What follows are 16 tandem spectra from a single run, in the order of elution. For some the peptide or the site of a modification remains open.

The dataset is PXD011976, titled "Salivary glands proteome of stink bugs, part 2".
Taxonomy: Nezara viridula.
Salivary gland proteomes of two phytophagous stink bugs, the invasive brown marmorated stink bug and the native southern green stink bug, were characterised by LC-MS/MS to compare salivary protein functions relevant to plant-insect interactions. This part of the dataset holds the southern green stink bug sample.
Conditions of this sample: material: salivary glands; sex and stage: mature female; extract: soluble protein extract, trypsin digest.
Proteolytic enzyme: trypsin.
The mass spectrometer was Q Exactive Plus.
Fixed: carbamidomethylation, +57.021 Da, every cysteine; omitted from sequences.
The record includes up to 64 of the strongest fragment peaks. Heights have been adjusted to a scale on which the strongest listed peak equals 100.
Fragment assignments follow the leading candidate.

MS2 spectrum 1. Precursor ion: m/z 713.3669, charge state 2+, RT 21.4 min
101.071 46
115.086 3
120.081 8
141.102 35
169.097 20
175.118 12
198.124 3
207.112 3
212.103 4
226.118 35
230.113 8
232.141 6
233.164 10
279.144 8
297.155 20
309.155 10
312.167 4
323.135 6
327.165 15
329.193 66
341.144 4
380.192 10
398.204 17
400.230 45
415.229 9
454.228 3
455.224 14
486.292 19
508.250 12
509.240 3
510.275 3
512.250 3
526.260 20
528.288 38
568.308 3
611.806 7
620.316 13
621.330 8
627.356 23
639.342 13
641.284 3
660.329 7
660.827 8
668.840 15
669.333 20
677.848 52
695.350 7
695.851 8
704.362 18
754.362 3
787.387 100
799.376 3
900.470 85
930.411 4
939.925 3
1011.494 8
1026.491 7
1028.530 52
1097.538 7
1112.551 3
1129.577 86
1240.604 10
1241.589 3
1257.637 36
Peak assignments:
y1 +R 175.12
y2 +G 232.14
y3 +P 329.19
y4 +A 400.23
y5 +Q 528.29
y6 +V 627.36
y7 +C 787.39
y8 +I 900.47
y9 +Q 1028.53
y10 +T 1129.58
y11 +Q 1257.64
y12^2 +P 677.85
b2 +AP 169.10
b3 +Q 297.16
b4 +T 398.20
b5 +Q 526.26
b6 +I 639.34
b7 +C 799.38
b10 +VQA 1097.54
y3-17 312.17
y9-17 1011.49
y10-17 1112.55
y11-17 1240.60
y11-18^2 620.32
y12-18^2 668.84
y12-17^2 669.33
b3-18 279.14
b4-18 380.19
b5-18 508.25
b6-18 621.33
a2 141.10
parent-18^2 704.36
internal-PQ-28 198.12
internal-QT-18 212.10
internal-PQ 226.12
internal-QT 230.11
internal-PQT-18 309.16
internal-PQT 327.17
internal-PQTQ 455.22
internal-PQTQI 568.31
imm(Q) 101.07
Best match: APQTQICVQAPGR
Reliability: 0.99
Chemical formula: C59H100N20O19S
Error: -0.1 ppm
Source protein: Peptidase S1 domain-containing protein (NEZAVI_LOCUS11550, A0A9P0HJT6)
Precursor neutral mass: 1424.719 Da

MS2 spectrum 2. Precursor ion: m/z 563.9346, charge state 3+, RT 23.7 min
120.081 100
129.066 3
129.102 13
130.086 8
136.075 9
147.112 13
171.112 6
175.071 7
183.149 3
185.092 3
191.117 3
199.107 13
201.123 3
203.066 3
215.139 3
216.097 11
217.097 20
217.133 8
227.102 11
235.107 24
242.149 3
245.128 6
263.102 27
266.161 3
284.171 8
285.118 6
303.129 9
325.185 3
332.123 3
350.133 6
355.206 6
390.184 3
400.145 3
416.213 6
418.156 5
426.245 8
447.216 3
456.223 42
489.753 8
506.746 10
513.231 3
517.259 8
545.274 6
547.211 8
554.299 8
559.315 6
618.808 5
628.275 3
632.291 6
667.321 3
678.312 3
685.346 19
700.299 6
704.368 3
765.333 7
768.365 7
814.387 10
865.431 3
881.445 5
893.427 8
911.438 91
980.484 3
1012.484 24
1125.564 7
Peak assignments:
y1 +K 147.11
y2 +H 284.17
y3 +A 355.21
y4 +A 426.25
y5 +Q 554.30
y6 +M 685.35
y7 +E 814.39
y8 +P 911.44
y8^2 456.22
y9 +T 1012.48
y9^2 506.75
y10 +I 1125.56
b2 +FD 263.10
b3 +S 350.13
b6 +SQI 678.31
y1-18 129.10
y1-17 130.09
y2-18 266.16
y8-18 893.43
y8-18^2 447.22
y11-17^2 618.81
b3-18 332.12
b5-18 547.21
a2 235.11
internal-TP-28 171.11
internal-SS 175.07
internal-TP 199.11
internal-DS 203.07
internal-IT 215.14
internal-SQ 216.10
internal-PE 227.10
internal-QI 242.15
internal-SSQ-18 285.12
internal-SSQ 303.13
internal-SSQI 416.21
internal-DSSQ 418.16
internal-PEMQAA 628.28
imm(F) 120.08
Best match: FDSSQITPEMQAAHK
Reliability: 0.99
Chemical formula: C72H112N20O25S
Error: -0.5 ppm
Source protein: Uncharacterized protein (NEZAVI_LOCUS7506, A0A9P0H8V3)
Precursor neutral mass: 1688.782 Da

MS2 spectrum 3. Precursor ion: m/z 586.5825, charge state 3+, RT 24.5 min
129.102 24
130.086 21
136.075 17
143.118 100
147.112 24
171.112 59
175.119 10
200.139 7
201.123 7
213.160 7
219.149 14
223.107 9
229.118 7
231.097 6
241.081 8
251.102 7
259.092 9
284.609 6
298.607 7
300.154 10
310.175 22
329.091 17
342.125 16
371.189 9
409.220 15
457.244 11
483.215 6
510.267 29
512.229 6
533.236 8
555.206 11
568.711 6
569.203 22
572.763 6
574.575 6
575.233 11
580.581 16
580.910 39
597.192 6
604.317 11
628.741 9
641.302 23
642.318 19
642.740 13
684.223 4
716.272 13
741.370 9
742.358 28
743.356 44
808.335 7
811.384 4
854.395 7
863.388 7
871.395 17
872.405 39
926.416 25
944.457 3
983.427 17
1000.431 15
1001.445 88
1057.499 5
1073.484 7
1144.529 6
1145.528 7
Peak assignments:
y1 +K 147.11
y2 +Y 310.18
y3 +F 457.24
y4 +F 604.32
y5 +H 741.37
y5^2 371.19
y8 +MGQ 1057.50
y9 +S 1144.53
y9^2 572.76
y10^2 +H 641.30
y1-18 129.10
y1-17 130.09
b3-17 329.09
b5-17 597.19
b5-18^2 298.61
b6-17 684.22
b6-18^2 342.13
b10-18^2 568.71
b10-17^2 569.20
b11-17^2 642.74
b12-17^2 716.27
parent-18^3 580.58
parent-17^3 580.91
imm(Y) 136.08
y9 isotope 1145.53
Best match: QGCMHSMGQHFFYK
Reliability: 0.99
Chemical formula: C77H108N22O20S3
Error: -0.9 ppm
Source protein: Uncharacterized protein (NEZAVI_LOCUS6971, A0A9P0H836)
Precursor neutral mass: 1756.726 Da
Further peaks fit a co-eluting peptide: AVEETMTSFR, charge 2, m/z 585.78; its peaks: b2 171.11, y1 175.12, b3 300.15, y3 409.22, y4 510.27, y6 742.36, y7 871.40

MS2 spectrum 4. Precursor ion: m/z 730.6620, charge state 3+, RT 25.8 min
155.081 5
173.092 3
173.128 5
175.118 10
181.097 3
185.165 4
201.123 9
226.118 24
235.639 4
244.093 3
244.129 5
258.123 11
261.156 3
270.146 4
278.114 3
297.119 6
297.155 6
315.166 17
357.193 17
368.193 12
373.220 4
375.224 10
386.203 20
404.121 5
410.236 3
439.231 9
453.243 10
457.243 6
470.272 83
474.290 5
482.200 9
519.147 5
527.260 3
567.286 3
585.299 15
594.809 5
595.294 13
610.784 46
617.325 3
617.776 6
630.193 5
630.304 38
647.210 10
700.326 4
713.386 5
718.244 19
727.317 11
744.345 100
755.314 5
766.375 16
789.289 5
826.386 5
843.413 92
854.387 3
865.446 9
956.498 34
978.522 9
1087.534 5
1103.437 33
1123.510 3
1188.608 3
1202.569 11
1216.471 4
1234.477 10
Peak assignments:
y1 +R 175.12
y3 +PT 373.22
y4 +P 470.27
y4^2 235.64
y5 +C 630.30
y6 +N 744.35
y7 +V 843.41
y8 +L 956.50
y9 +M 1087.53
y10 +D 1202.57
b2 +AT 173.09
b3 +A 244.13
b4 +A 315.17
b5 +A 386.20
b6 +A 457.24
b7 +Q 585.30
b8 +D 700.33
b11 +CQD 1103.44
b12 +M 1234.48
y4-17 453.24
y6-17 727.32
y7-17 826.39
b2-18 155.08
b3-18 226.12
b4-18 297.16
b5-18 368.19
b6-18 439.23
b7-18 567.29
b12-18 1216.47
internal-QD 244.09
internal-QDC 404.12
internal-DCQD 519.15
Best match: ATAAAAQDCQDMLVNCPPTR
Reliability: 0.99
Chemical formula: C87H144N28O32S3
Error: -1.0 ppm
Source protein: Mitochondrial-processing peptidase subunit beta (NEZAVI_LOCUS2716, A0A9P0E3Q9)
Precursor neutral mass: 2188.964 Da

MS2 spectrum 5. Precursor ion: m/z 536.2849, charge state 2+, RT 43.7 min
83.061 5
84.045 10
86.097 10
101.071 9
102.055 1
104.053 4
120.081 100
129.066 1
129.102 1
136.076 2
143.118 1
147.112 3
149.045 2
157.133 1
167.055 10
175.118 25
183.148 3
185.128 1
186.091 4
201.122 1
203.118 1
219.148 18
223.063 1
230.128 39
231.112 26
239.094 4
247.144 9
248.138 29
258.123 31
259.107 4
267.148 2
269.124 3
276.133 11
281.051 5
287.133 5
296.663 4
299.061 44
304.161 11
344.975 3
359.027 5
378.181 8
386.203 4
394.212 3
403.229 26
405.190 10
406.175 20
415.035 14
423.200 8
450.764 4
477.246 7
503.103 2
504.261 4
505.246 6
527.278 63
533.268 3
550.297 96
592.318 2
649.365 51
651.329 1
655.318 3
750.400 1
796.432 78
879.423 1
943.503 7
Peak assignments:
y1 +R 175.12
y2 +E 304.16
y3 +V 403.23
y4 +F 550.30
y5 +V 649.37
y6 +F 796.43
y7 +F 943.50
b2 +QF 276.13
b3 +F 423.20
y2-17 287.13
y3-17 386.20
y4-17 533.27
b2-18 258.12
b2-17 259.11
b3-18 405.19
b3-17 406.18
b4-18 504.26
b4-17 505.25
b5-18 651.33
b6-18 750.40
a1 101.07
a2 248.14
parent-18^2 527.28
internal-FV-28 219.15
internal-FV 247.14
internal-FFV 394.21
imm(E-18) 84.05
imm(E) 102.06
imm(F) 120.08
Best match: QFFVFVER
Reliability: 0.99
Chemical formula: C53H74N12O12
Error: +0.3 ppm
Source protein: Eukaryotic initiation factor 4A (NEZAVI_LOCUS6332, A0A9P0H688)
Precursor neutral mass: 1070.555 Da

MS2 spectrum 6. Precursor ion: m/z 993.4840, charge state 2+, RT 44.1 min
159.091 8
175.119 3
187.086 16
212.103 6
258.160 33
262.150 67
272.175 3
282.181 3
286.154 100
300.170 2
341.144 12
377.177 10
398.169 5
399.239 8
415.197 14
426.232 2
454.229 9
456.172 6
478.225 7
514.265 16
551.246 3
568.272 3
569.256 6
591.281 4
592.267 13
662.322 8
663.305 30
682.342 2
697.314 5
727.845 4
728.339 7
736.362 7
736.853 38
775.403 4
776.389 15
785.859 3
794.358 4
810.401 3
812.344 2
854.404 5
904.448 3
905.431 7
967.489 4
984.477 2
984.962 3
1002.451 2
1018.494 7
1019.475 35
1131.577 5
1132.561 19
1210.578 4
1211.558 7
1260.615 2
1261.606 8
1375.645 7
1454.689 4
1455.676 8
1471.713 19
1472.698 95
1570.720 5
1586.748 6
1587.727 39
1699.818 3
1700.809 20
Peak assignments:
y1 +R 175.12
y2 +S 262.15
y5 +NTN 591.28
y6 +A 662.32
y7 +I 775.40
y8 +E 904.45
y9 +N 1018.49
y10 +I 1131.58
y11 +E 1260.62
y13 +PN 1471.71
y13^2 736.36
y14 +D 1586.75
y15 +L 1699.82
b2 +VW 286.15
b3 +L 399.24
b4 +D 514.27
b7 +PNE 854.40
b8 +I 967.49
b10 +NE 1210.58
y13-17 1454.69
y13-17^2 727.85
a2 258.16
parent-17^2 984.48
internal-PN 212.10
internal-WL-28 272.18
internal-WL 300.17
internal-PNE 341.14
internal-WLD 415.20
internal-PNEI 454.23
internal-DPNE 456.17
internal-PNEIN 568.27
internal-PNEINE 697.31
imm(W) 159.09
y13-17^2 isotope 728.34
y15 isotope 1700.81
Best match: VWLDPNEINEIANTNSR at M+1
Reliability: 0.90
Chemical formula: C85H133N25O30
Precursor neutral mass: 1984.953 Da (M+1 peak)

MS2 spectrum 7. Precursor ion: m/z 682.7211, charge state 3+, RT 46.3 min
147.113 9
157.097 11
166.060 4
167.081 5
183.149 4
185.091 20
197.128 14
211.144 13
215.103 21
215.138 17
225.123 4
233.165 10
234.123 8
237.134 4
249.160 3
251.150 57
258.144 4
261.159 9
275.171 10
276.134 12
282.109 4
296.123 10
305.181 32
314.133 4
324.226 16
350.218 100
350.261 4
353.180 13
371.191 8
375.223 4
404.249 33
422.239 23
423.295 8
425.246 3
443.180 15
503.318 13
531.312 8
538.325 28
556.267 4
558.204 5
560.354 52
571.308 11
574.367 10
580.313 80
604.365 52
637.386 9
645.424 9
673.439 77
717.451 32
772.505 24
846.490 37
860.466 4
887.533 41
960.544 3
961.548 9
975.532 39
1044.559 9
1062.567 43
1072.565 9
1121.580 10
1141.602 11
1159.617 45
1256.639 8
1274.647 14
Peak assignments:
y1 +K 147.11
y3 +GT 305.18
y4 +V 404.25
y5 +V 503.32
y6 +T 604.37
y7 +I 717.45
y8 +E 846.49
y9 +E 975.53
y10 +S 1062.57
y11 +P 1159.62
y11^2 580.31
y12 +D 1274.65
b2 +IH 251.15
b3 +V 350.22
b5 +PL 560.35
b6 +I 673.44
b7 +V 772.51
b8 +D 887.53
y10-18 1044.56
y11-18 1141.60
y11-18^2 571.31
y12-18 1256.64
internal-VG 157.10
internal-PS-18 167.08
internal-PL-28 183.15
internal-PS 185.09
internal-VP 197.13
internal-PL 211.14
internal-VD 215.10
internal-IT 215.14
internal-HV 237.13
internal-VGT 258.14
internal-PSE-18 296.12
internal-PSE 314.13
internal-PLI 324.23
internal-VPLI 423.30
internal-PLIVD 538.33
Best match: IHVPLIVDPSEEITVVGTK
Reliability: 0.99
Chemical formula: C93H156N22O29
Error: +0.3 ppm
Source protein: K Homology domain-containing protein (NEZAVI_LOCUS5212, A0A9P0H3T1)
Precursor neutral mass: 2045.141 Da

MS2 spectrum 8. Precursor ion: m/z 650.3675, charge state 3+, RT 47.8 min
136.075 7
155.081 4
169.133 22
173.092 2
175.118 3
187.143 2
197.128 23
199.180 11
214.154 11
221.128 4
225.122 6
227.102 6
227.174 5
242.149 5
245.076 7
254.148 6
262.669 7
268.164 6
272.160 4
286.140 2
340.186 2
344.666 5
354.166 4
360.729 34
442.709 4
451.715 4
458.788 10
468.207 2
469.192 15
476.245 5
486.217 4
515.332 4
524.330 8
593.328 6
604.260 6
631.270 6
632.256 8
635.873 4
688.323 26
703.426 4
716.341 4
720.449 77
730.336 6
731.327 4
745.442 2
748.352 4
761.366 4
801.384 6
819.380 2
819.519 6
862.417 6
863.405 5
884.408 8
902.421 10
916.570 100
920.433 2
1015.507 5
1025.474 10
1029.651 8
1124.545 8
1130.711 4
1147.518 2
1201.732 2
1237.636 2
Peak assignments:
y1 +R 175.12
y4 +HVL 524.33
y4^2 262.67
y6 +PV 720.45
y6^2 360.73
y7 +V 819.52
y8 +P 916.57
y8^2 458.79
y9 +L 1029.65
y9^2 515.33
y10 +T 1130.71
y11 +A 1201.73
b2 +QL 242.15
b4 +ED 486.22
b6 +YV 748.35
b7 +A 819.38
b8 +T 920.43
y6-17 703.43
b2-17 225.12
b3-17 354.17
b4-18 468.21
b4-17 469.19
b5-18 631.27
b5-17 632.26
b6-18 730.34
b6-17 731.33
b7-18 801.38
b8-18 902.42
b9-18 1015.51
a2 214.15
internal-AT-18 155.08
internal-PV-28 169.13
internal-AT 173.09
internal-PV 197.13
internal-ED 245.08
internal-VAT-18 254.15
internal-VAT 272.16
imm(Y) 136.08
Best match: QLEDYVATLPVPVHVLR
Reliability: 0.99
Chemical formula: C90H145N23O25
Error: +1.3 ppm
Source protein: Polypeptide N-acetylgalactosaminyltransferase (NEZAVI_LOCUS9430, A0A9P0HDS9)
Precursor neutral mass: 1948.081 Da

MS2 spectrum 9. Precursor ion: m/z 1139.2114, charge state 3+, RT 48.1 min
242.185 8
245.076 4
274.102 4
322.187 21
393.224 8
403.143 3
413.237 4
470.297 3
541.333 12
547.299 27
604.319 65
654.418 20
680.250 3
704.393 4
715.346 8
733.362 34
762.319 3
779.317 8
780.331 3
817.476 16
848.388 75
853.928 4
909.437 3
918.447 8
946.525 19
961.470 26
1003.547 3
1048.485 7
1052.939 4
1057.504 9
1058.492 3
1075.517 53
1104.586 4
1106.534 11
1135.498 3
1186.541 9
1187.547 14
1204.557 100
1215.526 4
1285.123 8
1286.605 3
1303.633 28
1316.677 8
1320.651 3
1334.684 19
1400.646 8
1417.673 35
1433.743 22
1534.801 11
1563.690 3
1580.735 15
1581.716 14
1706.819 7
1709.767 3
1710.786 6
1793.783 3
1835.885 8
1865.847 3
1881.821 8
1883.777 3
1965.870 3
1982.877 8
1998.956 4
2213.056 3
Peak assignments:
y2 +FR 322.19
y3 +A 393.22
y5 +PG 547.30
y6 +G 604.32
y7 +E 733.36
y8 +D 848.39
y9 +L 961.47
y10 +N 1075.52
y11 +E 1204.56
y12 +V 1303.63
y13 +N 1417.67
y14 +Y 1580.74
y15 +E 1709.77
y17 +GD 1881.82
y18 +T 1982.88
b2 +LK 242.19
b4 +LD 470.30
b5 +A 541.33
b6 +L 654.42
b7 +Y 817.48
b8 +E 946.53
b9 +G 1003.55
b10 +T 1104.59
b12 +TE 1334.68
b13 +V 1433.74
b14 +T 1534.80
b16^2 +GD 853.93
b17 +E 1835.89
b17^2 918.45
b18 +Y 1998.96
b20^2 +NV 1106.53
y7-18 715.35
y10-18 1057.50
y10-17 1058.49
y11-18 1186.54
y12-17 1286.61
y13-17 1400.65
y14-17 1563.69
b12-18 1316.68
b17-18^2 909.44
b19-17^2 1048.49
internal-DE 245.08
internal-TGD 274.10
internal-TGDE 403.14
internal-LDAL 413.24
Best match: LKLDALYEGTTEVTGDEYNVENLDEGPGAFR
Reliability: 0.99
Chemical formula: C149H227N37O55
Error: +0.6 ppm
Source protein: Large ribosomal subunit protein uL18 (NEZAVI_LOCUS10697, A0A9P0HGZ5)
Precursor neutral mass: 3414.612 Da

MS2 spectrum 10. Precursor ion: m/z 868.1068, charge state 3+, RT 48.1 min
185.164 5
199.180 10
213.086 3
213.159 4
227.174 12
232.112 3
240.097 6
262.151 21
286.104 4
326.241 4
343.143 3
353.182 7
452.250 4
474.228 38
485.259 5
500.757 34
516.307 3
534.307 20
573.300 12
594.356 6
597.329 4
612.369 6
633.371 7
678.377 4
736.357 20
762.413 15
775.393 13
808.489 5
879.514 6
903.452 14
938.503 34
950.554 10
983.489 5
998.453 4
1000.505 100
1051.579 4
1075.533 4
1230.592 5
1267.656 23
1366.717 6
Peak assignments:
y5 516.31
y8 +GSD 775.39
y10 +GA 903.45
y11 +P 1000.51
y11^2 500.76
y13 +TE 1230.59
b2 +LI 227.17
b4 +EE 485.26
b7 +PLL 808.49
b8 +A 879.51
b9 +A 950.55
a2 199.18
Best match: LIEEPLLAAYCVTEPGAGSDVNGVK
Reliability: 0.90
Chemical formula: C114H184N28O39S
Error: -0.4 ppm
Source protein: Medium-chain specific acyl-CoA dehydrogenase, mitochondrial (NEZAVI_LOCUS2722, A0A9P0GXU6)
Precursor neutral mass: 2601.299 Da

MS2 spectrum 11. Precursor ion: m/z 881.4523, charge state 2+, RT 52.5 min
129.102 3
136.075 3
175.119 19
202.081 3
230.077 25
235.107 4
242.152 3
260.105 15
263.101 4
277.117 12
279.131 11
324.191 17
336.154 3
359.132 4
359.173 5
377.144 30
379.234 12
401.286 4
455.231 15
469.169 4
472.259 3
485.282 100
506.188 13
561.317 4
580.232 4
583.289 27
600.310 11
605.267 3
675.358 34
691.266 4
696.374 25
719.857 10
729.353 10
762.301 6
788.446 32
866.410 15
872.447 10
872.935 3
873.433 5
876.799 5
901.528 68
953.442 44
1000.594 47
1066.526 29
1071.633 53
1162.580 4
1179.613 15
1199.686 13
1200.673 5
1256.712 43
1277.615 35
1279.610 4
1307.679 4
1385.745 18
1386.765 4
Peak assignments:
y1 +R 175.12
y3 +LL 401.29
y4 +C 561.32
y5 +N 675.36
y6 +I 788.45
y7 +L 901.53
y8 +V 1000.59
y9 +A 1071.63
y10 +Q 1199.69
y11 +G 1256.71
y12 +E 1385.75
b2 +ND 230.08
b3 +F 377.14
b4 +E 506.19
b6 +GQ 691.27
b7 +A 762.30
b3-18 359.13
a2 202.08
parent-18^2 872.45
parent-17^2 872.94
internal-DF-28 235.11
internal-DF 263.10
internal-FE 277.12
parent-17^2 isotope 873.43
Best match: NDFEGQAVLINCLLR
Reliability: 0.99
Chemical formula: C76H124N22O24S
Error: +1.2 ppm
Source protein: PCI domain-containing protein (NEZAVI_LOCUS4335, A0A9P0EEZ2)
Precursor neutral mass: 1760.890 Da

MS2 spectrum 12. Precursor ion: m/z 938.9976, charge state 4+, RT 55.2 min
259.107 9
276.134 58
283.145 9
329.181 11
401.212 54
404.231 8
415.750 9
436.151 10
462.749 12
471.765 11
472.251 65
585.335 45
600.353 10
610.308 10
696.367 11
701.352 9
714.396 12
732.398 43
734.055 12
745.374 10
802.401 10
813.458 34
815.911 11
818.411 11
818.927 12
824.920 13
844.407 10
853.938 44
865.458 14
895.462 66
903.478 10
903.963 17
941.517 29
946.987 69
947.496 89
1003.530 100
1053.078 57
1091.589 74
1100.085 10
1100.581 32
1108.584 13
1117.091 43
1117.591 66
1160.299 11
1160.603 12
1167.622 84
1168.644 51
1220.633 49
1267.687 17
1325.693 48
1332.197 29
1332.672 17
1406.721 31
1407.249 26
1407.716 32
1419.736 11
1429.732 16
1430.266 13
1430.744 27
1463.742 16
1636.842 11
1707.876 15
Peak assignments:
y3 +PER 401.21
y4 +A 472.25
y5 +L 585.34
y6 +F 732.40
y7 +Y 895.46
y9 +PV 1091.59
y10 +E 1220.63
y12 +DK 1463.74
y14^2 +AT 818.41
y15^2 +A 853.94
y16^2 +V 903.48
y17^2 +S 946.99
y18^2 +I 1003.53
y19^2 +V 1053.08
y20^2 +Q 1117.09
y21^2 +T 1167.62
y23^2 +SL 1267.69
y25^2 +YD 1406.72
b2 +FQ 276.13
b3 +K 404.23
b5 +PV 600.35
b6 +N 714.40
b7 +V 813.46
b8 +Q 941.52
b10^2 +YD 610.31
b12 +SL 1419.74
b14^2 +TQ 824.92
b26^2 1429.73
y20-17^2 1108.58
b2-17 259.11
b8-17^2 462.75
b12-18^2 701.35
b14-18^2 815.91
b15-18^2 865.46
internal-TQV 329.18
y17^2 isotope 947.50
y20^2 isotope 1117.59
Best match: FQKPVNVQYDSLTQVISVAATDKEPVYFLAPER
Reliability: 0.99
Chemical formula: C172H266N42O52
Error: +4.0 ppm
Source protein: Uncharacterized protein (NEZAVI_LOCUS1047, A0A9P0E783)
Precursor neutral mass: 3751.961 Da

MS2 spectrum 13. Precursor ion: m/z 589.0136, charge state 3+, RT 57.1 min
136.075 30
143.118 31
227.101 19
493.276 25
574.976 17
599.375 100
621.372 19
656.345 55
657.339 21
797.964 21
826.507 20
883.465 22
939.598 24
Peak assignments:
y5 599.38
y7 +NI 826.51
y8 +L 939.60
y14^2 797.96
a2 143.12
internal-PE 227.10
internal-PPVQA 493.28
internal-PPVQAY 656.35
imm(Y) 136.08
Best match: GLPPVQAYLNIPEIIK
Reliability: 0.90
Chemical formula: C84H137N19O22
Error: +0.2 ppm
Source protein: Pyruvate carboxylase (NEZAVI_LOCUS3157, A0A9P0GZW9)
Precursor neutral mass: 1764.019 Da

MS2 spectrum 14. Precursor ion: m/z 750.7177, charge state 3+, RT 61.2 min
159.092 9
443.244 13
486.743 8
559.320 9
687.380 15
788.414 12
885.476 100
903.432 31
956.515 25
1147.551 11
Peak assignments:
y5 559.32
y6 +Q 687.38
y7 +T 788.41
y8 +P 885.48
y8^2 443.24
y9 +A 956.52
b8 903.43
b10 +PF 1147.55
imm(W) 159.09
Best match: SPTIFGNWPFFAPTQTSPVR
Reliability: 0.90
Chemical formula: C107H152N26O28
Error: +1.9 ppm
Source protein: Uncharacterized protein (NEZAVI_LOCUS11039, A0A9P0MP64)
Precursor neutral mass: 2249.131 Da

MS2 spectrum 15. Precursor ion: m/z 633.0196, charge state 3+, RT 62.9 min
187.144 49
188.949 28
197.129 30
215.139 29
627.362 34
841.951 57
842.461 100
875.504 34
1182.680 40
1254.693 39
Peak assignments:
y8 875.50
y11 +GHL 1182.68
y12^2 +A 627.36
y16^2 841.95
b2 +LT 215.14
b2-18 197.13
a2 187.14
Best match: LTANMIAGHLLMSLLGNK
Reliability: 0.60
Precursor neutral mass: 1896.037 Da

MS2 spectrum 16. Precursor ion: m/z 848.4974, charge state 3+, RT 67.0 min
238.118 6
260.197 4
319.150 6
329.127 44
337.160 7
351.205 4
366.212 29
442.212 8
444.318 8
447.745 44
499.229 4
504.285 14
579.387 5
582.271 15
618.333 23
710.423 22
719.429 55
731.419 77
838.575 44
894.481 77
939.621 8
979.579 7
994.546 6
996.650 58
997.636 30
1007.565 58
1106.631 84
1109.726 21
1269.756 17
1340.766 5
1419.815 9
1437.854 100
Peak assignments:
y2 +LK 260.20
y4 +AL 444.32
y8 838.58
y9 +T 939.62
y10 +G 996.65
y11 +L 1109.73
y12 +C 1269.76
y14 +PA 1437.85
y14^2 719.43
b3 +HAQ 337.16
b6 +PAL 618.33
b7 +L 731.42
b7^2 366.21
b8 +Y 894.48
b8^2 447.75
b9 +L 1007.57
b9^2 504.29
b10 +V 1106.63
y14-18^2 710.42
b3-18 319.15
internal-PAC 329.13
internal-PACL 442.21
internal-PACLG 499.23
internal-PLAIAL 579.39
Best match: HAQPALLYLVPACLGTPLAIALLK
Reliability: 0.99
Chemical formula: C120H199N29O29S
Error: -0.2 ppm
Source protein: Minor histocompatibility antigen H13 (NEZAVI_LOCUS3979, A0A9P0EB66)
Precursor neutral mass: 2542.470 Da